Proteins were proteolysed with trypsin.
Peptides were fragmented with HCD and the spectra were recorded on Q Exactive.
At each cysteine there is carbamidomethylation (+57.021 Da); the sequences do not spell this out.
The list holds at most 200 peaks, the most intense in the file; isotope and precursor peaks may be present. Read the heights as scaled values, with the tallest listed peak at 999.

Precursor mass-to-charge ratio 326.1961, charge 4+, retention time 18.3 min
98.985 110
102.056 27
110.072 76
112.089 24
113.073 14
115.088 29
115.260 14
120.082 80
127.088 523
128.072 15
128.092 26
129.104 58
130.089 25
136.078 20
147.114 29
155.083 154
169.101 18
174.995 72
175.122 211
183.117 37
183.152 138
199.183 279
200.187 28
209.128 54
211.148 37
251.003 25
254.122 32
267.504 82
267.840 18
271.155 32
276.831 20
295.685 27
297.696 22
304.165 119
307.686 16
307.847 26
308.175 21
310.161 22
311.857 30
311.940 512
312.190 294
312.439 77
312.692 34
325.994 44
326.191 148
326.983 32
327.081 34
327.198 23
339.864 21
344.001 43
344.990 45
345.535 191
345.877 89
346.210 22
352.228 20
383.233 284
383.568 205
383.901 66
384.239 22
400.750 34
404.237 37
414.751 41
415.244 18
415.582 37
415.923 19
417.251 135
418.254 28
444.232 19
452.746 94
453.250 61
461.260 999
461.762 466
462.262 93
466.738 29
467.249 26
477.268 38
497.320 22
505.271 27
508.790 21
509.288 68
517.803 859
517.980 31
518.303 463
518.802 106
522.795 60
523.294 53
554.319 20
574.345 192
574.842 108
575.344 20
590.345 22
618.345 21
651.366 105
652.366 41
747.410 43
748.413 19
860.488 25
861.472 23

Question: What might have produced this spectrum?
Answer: GPLINRPHLER (99%)

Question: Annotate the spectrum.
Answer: y7^2 (461.260), y8^2 (517.803), a2 (127.088), y10^4 (311.940), y7^2 13C (461.762), y8^2 13C (518.303), y10^4 13C (312.190), y9^3 (383.233), y1 (175.122), y9^3 13C (383.568), y9^2 (574.345), y8^3 (345.535), b2 (155.083), int PL-CO (183.152), y3 (417.251), y2 (304.165), y9^2 13C (574.842), y8^2 13C2 (518.802), y5 (651.366), y7-NH3^2 (452.746), y7^2 13C2 (462.262), y10^4 13C2 (312.439), H immonium (110.072), y8-NH3^2 (509.288), y9^3 13C2 (383.901), y7-NH3^2 13C (453.250), y3^2 (209.128), y5 13C (652.366), int PL (211.148), y10^3 (415.582), y6^2 (404.237), y10^4 13C3 (312.692), int NR (271.155), y3 13C (418.254), E immonium (102.056), int NRPH (505.271), a2 13C (128.092), R-NH3 immonium (112.089), int INR (384.239), y9^2 13C2 (575.344)